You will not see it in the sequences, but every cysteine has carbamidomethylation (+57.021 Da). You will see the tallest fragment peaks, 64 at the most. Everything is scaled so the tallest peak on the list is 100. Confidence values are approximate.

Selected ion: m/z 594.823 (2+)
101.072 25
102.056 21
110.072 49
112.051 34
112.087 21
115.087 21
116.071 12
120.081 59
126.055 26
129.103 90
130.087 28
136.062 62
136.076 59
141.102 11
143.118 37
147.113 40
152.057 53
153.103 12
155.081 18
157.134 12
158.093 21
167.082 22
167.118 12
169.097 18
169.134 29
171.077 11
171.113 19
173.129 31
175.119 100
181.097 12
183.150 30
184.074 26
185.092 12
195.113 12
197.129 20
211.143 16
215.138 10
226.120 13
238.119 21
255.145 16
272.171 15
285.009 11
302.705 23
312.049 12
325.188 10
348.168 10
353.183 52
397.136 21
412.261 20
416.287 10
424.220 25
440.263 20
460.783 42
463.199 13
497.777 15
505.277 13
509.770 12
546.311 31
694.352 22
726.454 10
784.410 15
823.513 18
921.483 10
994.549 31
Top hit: GLPPLNT(ph)VGLK - confident, 99%
Modifications: phosphorylation on T7 | Monoisotopic mass: 1187.6315 Da | Cleavages seen: 4 of 10 | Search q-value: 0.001 | Taxon: Neurospora crassa | Neutral mass: 1187.631 Da
Explained peaks: 129.10 [y1-H2O+]; 460.78 [y9-H3PO4++]; 147.11 [y1+]; 143.12 [a2+]; 130.09 [y1-NH3+]; 171.11 [b2+]; 153.10 [b2-H2O+]; 509.77 [y9++]; 726.45 [y7-H3PO4+]; 921.48 [y8+]; 416.29 [y4+]

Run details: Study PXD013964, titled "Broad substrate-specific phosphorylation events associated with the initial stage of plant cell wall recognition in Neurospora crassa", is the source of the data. Source species: Neurospora crassa. Recorded for this sample: strain: FGSC 2489; genotype: wild type; medium: Vogel's salts, pre-grown on 2% sucrose; treatment: D-galacturonic acid + L-rhamnose; dose: 1 mM each; time: 2 minute; extract: IMAC phosphopeptide enrichment. Enzyme used for proteolysis: trypsin. Tandem mass spectra were obtained on Q Exactive.